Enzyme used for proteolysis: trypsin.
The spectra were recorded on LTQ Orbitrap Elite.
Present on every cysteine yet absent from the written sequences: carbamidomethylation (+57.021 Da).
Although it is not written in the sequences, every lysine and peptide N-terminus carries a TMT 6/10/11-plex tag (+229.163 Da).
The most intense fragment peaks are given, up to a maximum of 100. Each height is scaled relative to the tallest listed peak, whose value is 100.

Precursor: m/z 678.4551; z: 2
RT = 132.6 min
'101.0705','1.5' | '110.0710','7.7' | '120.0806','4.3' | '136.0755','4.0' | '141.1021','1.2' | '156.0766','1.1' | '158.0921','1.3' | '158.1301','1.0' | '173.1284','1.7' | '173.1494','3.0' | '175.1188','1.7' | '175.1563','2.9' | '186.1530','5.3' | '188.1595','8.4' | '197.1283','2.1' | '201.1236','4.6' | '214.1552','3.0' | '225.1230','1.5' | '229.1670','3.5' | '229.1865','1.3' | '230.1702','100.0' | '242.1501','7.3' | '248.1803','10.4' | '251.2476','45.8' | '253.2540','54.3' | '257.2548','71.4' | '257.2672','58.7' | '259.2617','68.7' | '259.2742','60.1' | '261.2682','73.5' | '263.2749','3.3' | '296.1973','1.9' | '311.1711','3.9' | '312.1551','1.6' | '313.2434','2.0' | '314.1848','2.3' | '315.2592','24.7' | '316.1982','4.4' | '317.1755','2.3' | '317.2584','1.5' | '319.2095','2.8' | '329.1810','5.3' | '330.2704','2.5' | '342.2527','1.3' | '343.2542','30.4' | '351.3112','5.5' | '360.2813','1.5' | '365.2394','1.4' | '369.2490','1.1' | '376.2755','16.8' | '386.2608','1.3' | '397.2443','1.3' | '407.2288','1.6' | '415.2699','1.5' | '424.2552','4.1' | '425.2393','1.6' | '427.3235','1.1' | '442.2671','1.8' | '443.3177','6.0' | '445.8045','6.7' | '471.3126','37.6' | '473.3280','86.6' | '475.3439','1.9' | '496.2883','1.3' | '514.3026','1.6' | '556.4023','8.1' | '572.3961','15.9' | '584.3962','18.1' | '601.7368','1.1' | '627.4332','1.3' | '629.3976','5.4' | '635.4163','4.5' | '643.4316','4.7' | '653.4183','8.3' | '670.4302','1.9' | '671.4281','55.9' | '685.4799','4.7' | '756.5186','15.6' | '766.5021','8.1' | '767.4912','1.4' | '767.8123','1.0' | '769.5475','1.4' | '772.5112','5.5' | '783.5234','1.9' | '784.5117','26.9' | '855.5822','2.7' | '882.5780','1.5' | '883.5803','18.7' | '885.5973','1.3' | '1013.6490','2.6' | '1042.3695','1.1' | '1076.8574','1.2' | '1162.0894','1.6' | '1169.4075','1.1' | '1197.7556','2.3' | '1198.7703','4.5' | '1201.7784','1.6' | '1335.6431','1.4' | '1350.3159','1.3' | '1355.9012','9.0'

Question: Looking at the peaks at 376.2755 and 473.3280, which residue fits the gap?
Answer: Gap: 97.0525 | Match: proline (P) | Residue mass: 97.0528

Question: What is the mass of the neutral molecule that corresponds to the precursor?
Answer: 1354.896 Da, obtained as 2 × (m/z − 1.00728).

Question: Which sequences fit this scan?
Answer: {"LQLSIVPK": "99%"}

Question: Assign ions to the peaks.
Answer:
y1 376.2755
y2 473.3280
y3 572.3961
y4 685.4799
y5 772.5112
y6 885.5973
y7 1013.6490
b1 343.2542
b2 471.3126
b3 584.3962
b4 671.4281
b5 784.5117
b6 883.5803
b4-H2O 653.4183
b5-H2O 766.5021
b5-NH3 767.4912
a1 315.2592
a2 443.3177
a3 556.4023
a4 643.4316
a5 756.5186
a6 855.5822
precursor 1355.9012
internal QLS-H2O 311.1711
internal QLS 329.1810
internal SIVP 397.2443
internal QLSI 442.2671
Imm-Q 101.0705
tag ion 230.1702